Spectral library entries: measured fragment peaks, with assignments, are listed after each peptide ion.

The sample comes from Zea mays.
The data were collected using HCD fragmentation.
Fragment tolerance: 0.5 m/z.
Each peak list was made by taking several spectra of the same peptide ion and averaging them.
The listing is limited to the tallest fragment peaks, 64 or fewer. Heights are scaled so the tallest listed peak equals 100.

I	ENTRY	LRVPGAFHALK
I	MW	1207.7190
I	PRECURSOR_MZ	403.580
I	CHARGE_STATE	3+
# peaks
741.56/100 "b7"
713.53/74
594.41/70 "b6"
566.45/69
523.39/61 "b5"
129.42/60
209.15/55
147.12/54 "y1"
253.23/53 "b2-NH3 or b5-H2O^2"
270.21/53 "b2"
143.13/51
369.29/47 "b3"
136.07/45
130.17/42
425.88/38
439.85/38 "b8^2"
356.22/37
187.20/34
742.54/32 "b7 iso1"
234.71/29 "y4^2"
304.25/28
331.20/27 "y3"
285.20/27
159.09/26
468.34/23 "y4"
326.02/23
199.29/22
341.34/22 "a3"
593.38/21
495.36/19
185.10/18
137.06/18
714.51/17
284.15/17
260.20/17 "y2"
181.15/16
157.14/16
175.17/15
567.49/14
137.96/13
524.38/13 "b5 iso1"
333.26/12
810.49/12
484.34/12
595.48/12 "b6 iso1"
615.49/12 "y5"
696.43/11
322.22/11
271.19/11
794.47/11
475.30/11 "b9^2"
254.14/11
743.59/11
422.26/11
450.37/10
427.34/10
257.19/10
268.11/9
480.34/9
200.26/9
308.14/9 "y5^2"
461.48/9
251.31/9
385.30/9
P(correct): 99%